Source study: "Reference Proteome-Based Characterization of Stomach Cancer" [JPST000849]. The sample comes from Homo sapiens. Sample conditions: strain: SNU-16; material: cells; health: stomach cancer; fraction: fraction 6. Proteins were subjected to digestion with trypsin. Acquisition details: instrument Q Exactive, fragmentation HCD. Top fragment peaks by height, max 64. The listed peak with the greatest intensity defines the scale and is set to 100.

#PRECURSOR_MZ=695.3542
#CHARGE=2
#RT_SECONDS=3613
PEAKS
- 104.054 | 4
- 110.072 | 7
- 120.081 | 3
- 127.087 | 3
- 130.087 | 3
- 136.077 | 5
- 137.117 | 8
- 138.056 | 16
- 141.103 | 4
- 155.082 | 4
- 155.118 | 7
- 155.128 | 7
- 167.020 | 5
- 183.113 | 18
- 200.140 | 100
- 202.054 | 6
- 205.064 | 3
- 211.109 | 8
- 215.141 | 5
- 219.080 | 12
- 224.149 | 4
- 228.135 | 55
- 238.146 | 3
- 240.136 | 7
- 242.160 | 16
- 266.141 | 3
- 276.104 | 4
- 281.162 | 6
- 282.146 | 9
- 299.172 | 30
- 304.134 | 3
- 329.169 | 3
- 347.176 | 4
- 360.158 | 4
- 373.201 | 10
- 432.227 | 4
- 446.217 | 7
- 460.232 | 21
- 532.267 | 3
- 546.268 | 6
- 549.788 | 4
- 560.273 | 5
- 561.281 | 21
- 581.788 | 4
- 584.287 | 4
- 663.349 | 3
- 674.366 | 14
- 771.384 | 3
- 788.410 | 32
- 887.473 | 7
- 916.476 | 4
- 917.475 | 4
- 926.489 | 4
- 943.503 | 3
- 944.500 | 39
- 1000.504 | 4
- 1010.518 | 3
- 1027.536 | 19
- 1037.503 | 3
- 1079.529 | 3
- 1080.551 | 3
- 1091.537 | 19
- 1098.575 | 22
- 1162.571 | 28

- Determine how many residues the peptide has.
  Length: 13 residues.

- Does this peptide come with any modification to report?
  Yes. What should be reported: oxidation on M4 and a heavy SILAC label on K13.

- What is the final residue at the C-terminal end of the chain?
  It is lysine (K).

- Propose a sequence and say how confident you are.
  NLAM[Oxidation]GVNLTSMSK[Label:13C(6)15N(2)] [very high, 99%]

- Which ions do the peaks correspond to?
  y1 at 155.128, y2 at 242.160, y3 at 373.201, y4 at 460.232, y5 at 561.281, y6 at 674.366, y7 at 788.410, y8 at 887.473, y9 at 944.500, y10 at 1091.537, y10²⁺ at 546.268, y11 at 1162.571, y11²⁺ at 581.788, b2 at 228.135, b3 at 299.172, y1-H2O at 137.117, y2-H2O at 224.149, y6-NH3²⁺ at 329.169, y7-NH3 at 771.384, y9-H2O at 926.489, y10-CH4SO at 1027.536, y11-CH4SO at 1098.575, y11-CH4SO²⁺ at 549.788, b2-NH3 at 211.109, b3-H2O at 281.162, b3-NH3 at 282.146, b6-H2O at 584.287, a2 at 200.140, int M[Oxidation]G at 205.064, int LT at 215.141, int AM[Oxidation] at 219.080, int AM[Oxidation]G at 276.104, int M[Oxidation]GV at 304.134, immonium M at 104.054

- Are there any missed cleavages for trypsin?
  There are none.

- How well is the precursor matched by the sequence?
  Referenced to the computed m/z of 695.3514, the error is +4.0 ppm.